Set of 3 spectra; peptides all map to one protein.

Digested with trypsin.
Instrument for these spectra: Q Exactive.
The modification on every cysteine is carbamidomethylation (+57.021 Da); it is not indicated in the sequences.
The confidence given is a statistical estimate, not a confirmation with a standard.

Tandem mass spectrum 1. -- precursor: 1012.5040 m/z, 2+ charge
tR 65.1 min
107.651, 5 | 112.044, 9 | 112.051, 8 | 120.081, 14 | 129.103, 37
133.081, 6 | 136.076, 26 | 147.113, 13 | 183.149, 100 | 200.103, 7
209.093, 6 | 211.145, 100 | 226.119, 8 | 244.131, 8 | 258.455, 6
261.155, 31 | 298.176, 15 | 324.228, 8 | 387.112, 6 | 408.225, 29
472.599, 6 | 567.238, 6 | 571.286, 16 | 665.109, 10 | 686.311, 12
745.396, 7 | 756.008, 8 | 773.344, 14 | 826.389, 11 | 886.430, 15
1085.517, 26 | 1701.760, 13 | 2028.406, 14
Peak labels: y1 (147.11), y2 (261.16), y3 (408.23), y4 (571.29), y5 (686.31), y6 (773.34), y7 (886.43), y9 (1085.52), b2 (211.15), b3 (324.23), b8 (826.39), y1-H2O (129.10), y2-NH3 (244.13), a2 (183.15), AQ internal (200.10), PIS internal (298.18), immonium F (120.08), immonium Y (136.08)
Ranked matches:
1. LPISGNDEIAQLSDYFNK (99%)

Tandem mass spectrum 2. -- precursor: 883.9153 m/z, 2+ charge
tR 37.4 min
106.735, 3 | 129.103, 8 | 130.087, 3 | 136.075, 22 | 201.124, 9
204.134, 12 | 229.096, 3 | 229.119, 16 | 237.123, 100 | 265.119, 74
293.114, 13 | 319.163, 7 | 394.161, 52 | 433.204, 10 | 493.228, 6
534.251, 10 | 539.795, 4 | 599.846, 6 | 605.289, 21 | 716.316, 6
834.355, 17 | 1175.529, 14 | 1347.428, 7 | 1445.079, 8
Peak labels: y2 (204.13), y3 (319.16), y4 (433.20), y5 (534.25), y6 (605.29), y8 (834.36), y11 (1175.53), b2 (265.12), b3 (394.16), b4 (493.23), y1-H2O (129.10), y1-NH3 (130.09), a2 (237.12), EV-CO internal (201.12), EV internal (229.12), YE internal (293.11), immonium Y (136.08)
Ranked matches:
1. TYEVVNNLNDATNDGK (99%)

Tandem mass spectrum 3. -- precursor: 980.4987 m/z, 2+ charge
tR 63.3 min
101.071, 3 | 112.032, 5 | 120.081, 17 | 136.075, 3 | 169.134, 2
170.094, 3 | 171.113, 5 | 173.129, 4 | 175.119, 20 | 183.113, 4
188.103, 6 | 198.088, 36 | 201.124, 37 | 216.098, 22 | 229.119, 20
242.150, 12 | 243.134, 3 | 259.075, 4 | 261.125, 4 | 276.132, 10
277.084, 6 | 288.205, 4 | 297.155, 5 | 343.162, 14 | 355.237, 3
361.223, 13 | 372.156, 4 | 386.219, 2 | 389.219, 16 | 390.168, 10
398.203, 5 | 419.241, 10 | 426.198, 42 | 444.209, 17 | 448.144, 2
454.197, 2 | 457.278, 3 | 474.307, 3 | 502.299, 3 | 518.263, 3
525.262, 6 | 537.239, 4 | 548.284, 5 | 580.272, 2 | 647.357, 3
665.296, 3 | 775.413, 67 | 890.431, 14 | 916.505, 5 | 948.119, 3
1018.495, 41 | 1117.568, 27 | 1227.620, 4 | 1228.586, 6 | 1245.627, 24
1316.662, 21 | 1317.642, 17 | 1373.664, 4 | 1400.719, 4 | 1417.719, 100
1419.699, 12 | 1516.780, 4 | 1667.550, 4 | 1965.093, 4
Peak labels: y1 (175.12), y2 (288.21), y3 (419.24), y4 (548.28), y5 (647.36), y7 (775.41), y8 (890.43), y9 (1018.50), y10 (1117.57), y11 (1245.63), y12 (1316.66), y13 (1417.72), y14 (1516.78), b2 (229.12), b3 (343.16), b4 (444.21), y11-H2O (1227.62), y11-NH3 (1228.59), b4-H2O (426.20), b5-H2O (525.26), a2 (201.12), AV internal (171.11), NT-CO internal (188.10), NT-H2O internal (198.09), NT internal (216.10), immonium Q (101.07)
Ranked matches:
1. DINTVTAQVQDGAVEMLR (99%)

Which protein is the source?
Methyl-accepting chemotaxis protein (TPE_1170, S5ZU28, Treponema pedis).

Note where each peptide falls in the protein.
LPISGNDEIAQLSDYFNK (320-337), TYEVVNNLNDATNDGK (447-462), DINTVTAQVQDGAVEMLR (600-617).

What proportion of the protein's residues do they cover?
52/680 residues (8%).